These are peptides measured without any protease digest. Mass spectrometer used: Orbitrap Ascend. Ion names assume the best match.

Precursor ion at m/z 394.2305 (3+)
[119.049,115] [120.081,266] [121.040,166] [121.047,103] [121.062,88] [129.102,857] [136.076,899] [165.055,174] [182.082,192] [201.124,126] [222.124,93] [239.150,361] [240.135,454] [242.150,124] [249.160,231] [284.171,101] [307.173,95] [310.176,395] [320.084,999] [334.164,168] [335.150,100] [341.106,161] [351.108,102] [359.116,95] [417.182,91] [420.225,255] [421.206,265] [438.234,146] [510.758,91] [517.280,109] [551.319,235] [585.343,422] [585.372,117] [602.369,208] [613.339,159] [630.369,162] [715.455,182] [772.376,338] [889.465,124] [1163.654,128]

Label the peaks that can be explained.
mz,ion
182.082,y1 +Y
310.176,y2 +K
438.234,y3 +Q
551.319,y4 +L
129.102,b2++ +KK
517.280,b4 +ME
630.369,b5 +L
420.225,y3-H2O
421.206,y3-NH3
613.339,b5-NH3
307.173,b5-NH3++
602.369,a5
136.076,imm Y

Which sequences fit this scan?
KKMELLQKY
Posterior probability: 99%

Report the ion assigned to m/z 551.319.
That's y4 at m/z 551.319, in other words the last 4 residues (LQKY), charge 1+.